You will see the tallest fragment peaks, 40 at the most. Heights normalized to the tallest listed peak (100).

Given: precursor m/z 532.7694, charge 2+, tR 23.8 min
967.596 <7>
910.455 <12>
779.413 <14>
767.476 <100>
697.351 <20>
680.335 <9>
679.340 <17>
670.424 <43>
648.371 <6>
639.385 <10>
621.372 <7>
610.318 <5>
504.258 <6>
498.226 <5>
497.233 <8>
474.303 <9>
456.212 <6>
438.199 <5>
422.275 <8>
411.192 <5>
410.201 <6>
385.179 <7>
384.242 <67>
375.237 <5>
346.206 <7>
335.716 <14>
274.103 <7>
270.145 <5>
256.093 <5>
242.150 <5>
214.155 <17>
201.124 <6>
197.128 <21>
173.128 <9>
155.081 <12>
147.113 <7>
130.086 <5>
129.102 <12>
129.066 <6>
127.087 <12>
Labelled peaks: {"y1 +K": 147.11, "y5": 648.37, "y6 +M": 779.41, "y7 +M": 910.46, "y8++ +P": 504.26, "b2 +GP": 155.08, "y1-H2O": 129.10, "y1-NH3": 130.09, "a2": 127.09}
Rank 1: GPMMEMIKK
Reliability: highly likely
Could also be: nothing close
Modified residues: none; Formula: C45H81N11O12S3; Precursor error: +1.3 ppm; Share of listed intensity explained: 16%; Protein match: NIF system FeS cluster assembly NifU N-terminal domain-containing protein (Amuc_1902, B2UNK0); Protein positions: 192-200; Observed mass: 1063.524 Da; Residues whose order the peaks leave open: E5-K8

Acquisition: Sampled organism(s): Akkermansia muciniphila ATCC BAA-835. Conditions of this sample: strain: MucT (ATCC BAA-835); material: cells; medium: basal medium; treatment: vehicle control; time: 21 h. The protein sample was treated with trypsin for digestion. MS instrument: Orbitrap Exploris 480 | fragmentation: HCD.